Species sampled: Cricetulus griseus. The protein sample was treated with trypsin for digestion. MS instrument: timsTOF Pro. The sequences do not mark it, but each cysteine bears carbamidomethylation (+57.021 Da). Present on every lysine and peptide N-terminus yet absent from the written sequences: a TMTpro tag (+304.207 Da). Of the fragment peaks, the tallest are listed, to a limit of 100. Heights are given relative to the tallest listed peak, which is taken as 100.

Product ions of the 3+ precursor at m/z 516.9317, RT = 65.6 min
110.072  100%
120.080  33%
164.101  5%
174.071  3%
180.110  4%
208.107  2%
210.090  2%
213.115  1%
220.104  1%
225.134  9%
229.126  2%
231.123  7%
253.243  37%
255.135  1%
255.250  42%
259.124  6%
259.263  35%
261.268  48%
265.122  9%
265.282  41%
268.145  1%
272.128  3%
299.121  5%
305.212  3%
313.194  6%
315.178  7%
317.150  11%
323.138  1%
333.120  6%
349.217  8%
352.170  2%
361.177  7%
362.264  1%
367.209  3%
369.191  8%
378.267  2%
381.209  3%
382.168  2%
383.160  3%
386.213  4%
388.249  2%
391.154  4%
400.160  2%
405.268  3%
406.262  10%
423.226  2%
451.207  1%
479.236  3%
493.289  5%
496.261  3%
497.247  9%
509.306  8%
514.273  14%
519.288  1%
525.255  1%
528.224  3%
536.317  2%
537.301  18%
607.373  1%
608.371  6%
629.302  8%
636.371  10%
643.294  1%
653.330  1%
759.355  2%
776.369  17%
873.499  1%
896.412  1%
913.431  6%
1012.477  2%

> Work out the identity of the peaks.
y3+ +PNR at 386.213 | y4+ +Q at 514.273 | y5+ +D at 629.302 | y6+ +F at 776.369 | y7+ +H at 913.431 | b1+ +T at 406.262 | b2+ +M at 537.301 | b3+ +V at 636.371 | y3-NH3+ at 369.191 | y4-H2O+ at 496.261 | y4-NH3+ at 497.247 | y6-NH3+ at 759.355 | y7-NH3+ at 896.412 | b2-H2O+ at 519.288 | a1+ at 378.267 | a2+ at 509.306 | a3+ at 608.371 | int. HFD at 400.160 | int. HFDQ at 528.224 | Imm-H at 110.072 | Imm-F at 120.080 | whole tag at 305.212

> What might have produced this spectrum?
* TMVHFDQPNR (99%)

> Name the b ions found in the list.
b1, b2 and b3.